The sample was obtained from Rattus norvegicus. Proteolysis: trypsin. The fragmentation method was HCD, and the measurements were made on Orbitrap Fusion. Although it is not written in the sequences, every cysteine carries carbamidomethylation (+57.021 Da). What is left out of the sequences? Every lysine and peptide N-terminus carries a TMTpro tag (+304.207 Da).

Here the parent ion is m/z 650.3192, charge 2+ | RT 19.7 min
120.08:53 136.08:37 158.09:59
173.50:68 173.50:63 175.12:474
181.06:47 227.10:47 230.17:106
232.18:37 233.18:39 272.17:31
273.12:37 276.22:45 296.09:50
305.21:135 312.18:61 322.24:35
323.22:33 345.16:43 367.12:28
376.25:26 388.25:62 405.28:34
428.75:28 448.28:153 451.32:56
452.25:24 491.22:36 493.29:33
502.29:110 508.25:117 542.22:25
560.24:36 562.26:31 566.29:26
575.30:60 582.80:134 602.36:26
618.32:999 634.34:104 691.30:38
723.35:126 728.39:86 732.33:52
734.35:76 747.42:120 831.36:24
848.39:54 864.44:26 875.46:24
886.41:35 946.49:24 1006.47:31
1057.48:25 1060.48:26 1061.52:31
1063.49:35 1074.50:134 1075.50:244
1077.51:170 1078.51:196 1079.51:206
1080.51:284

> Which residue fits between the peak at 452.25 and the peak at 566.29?
They sit 114.04 apart, and that matches asparagine (N) (residue mass 114.04).

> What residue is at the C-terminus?
The residue is arginine (R).

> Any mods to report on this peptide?
Yes, it has oxidation on M1.

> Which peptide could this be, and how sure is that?
M(+15.99)NPEFADR
Match confidence: very high

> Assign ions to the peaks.
- y1 +R, 175.12
- y4 +FAD, 508.25
- y6 +PE, 734.35
- y7 +N, 848.39
- b1 +M(+15.99), 452.25
- b2 +N, 566.29
- y1-NH3, 158.09
- y2-NH3, 273.12
- y4-NH3, 491.22
- y7-NH3, 831.36
- b2-CH4SO, 502.29
- b4-CH4SO, 728.39
- b5-CH4SO, 875.46
- b6-CH4SO, 946.49
- b7-CH4SO, 1061.52
- parent-CH4SO 2+, 618.32
- Imm-F, 120.08
- whole tag, 305.21

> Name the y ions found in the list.
y1, y4, y6 and y7.

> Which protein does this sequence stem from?
ERC protein 2 (Erc2, Q8K3M6), residues 697 to 704; it is shared, with other genes numbering 1.

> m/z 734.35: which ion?
The signal at m/z 734.35 corresponds to y6, namely the last 6 residues (PEFADR), charge 1+.